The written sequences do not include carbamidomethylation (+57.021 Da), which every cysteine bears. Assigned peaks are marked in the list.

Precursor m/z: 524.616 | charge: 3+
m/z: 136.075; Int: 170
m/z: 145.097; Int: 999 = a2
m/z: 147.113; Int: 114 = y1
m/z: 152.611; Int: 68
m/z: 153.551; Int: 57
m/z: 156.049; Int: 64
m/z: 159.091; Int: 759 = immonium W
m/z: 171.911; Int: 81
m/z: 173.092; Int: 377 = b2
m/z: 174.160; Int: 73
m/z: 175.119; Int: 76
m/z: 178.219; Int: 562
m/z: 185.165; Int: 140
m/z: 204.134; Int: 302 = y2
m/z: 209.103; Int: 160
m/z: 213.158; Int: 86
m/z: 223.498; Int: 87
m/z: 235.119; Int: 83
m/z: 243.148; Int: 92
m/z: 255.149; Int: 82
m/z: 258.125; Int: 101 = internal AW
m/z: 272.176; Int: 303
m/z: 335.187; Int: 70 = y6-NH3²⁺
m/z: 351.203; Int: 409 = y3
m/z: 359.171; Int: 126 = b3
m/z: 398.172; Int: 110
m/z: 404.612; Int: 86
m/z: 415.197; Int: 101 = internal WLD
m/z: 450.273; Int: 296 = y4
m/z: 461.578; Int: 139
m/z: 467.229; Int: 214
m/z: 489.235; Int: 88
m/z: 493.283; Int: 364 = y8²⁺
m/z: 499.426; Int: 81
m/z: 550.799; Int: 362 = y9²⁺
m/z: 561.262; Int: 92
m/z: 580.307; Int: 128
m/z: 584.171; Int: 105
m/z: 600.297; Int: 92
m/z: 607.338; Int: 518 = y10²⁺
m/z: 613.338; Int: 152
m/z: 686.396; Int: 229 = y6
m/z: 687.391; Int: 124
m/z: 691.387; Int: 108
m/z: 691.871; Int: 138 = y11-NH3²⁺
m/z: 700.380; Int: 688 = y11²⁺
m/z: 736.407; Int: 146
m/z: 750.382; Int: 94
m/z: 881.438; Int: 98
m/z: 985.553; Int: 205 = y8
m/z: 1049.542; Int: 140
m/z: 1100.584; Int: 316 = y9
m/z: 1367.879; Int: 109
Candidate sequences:
1) TAWLDGK[+114.0429]HVVFGK | 99%
Share of listed intensity explained: 60%
Bond coverage: 9 of 12
Protein match: Peptidyl-prolyl cis-trans isomerase B (PPIB, P23284)
Residues: 159-171
Neutral mass: 1570.826 Da
Stretches of unproven order: T1-A2, G6-K7, H8-V9

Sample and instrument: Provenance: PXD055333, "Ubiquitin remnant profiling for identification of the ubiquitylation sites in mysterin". The biological material was derived from Homo sapiens. Conditions of this sample: strain: HEK293T; material: cells; genotype: mysterin RZ finger mutant (H4509A) overexpression; extract: K-ε-GG ubiquitin remnant peptide enrichment. enzyme=trypsin. The fragmentation method was HCD, and the measurements were made on Orbitrap Fusion Lumos.